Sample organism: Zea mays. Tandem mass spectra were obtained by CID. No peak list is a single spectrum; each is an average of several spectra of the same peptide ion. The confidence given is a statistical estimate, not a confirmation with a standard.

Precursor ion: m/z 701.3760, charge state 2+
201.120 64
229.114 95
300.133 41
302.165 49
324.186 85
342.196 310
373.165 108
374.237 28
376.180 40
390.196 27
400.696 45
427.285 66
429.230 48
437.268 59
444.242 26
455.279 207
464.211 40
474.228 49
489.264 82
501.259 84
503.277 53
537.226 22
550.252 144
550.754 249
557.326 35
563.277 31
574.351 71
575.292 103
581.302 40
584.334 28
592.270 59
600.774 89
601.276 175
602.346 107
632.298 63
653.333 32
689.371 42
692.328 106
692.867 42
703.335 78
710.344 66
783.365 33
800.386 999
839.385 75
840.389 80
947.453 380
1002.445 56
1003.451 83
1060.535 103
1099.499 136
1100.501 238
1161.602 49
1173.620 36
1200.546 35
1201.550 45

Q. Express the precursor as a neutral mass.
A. 1400.737 Da, obtained as 2 × (m/z − 1.00728).

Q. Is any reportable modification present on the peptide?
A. Nope.

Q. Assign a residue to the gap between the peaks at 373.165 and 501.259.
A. Observed 128.094, residue mass 128.095, matched to lysine (K).

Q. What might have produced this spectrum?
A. EVLLFPAMKPQE (0.99)

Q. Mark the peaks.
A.
201.120: a2
229.114: b2
300.133: PAM internal
324.186: b3-H2O
342.196: b3
373.165: y3
374.237: LLF internal
400.696: y7^2
427.285: a4
437.268: b4-H2O
455.279: b4
474.228: y8^2
501.259: y4
574.351: a5
584.334: b5-H2O
602.346: b5
632.298: y5
653.333: PAMKPQ internal
703.335: y6
783.365: y7-NH3
800.386: y7
947.453: y8
1060.535: y9
1173.620: y10

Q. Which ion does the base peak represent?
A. The ion y7 accounts for m/z 800.386: the last 7 residues (PAMKPQE), charge 1+.

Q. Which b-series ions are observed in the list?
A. b2, b3, b4 and b5.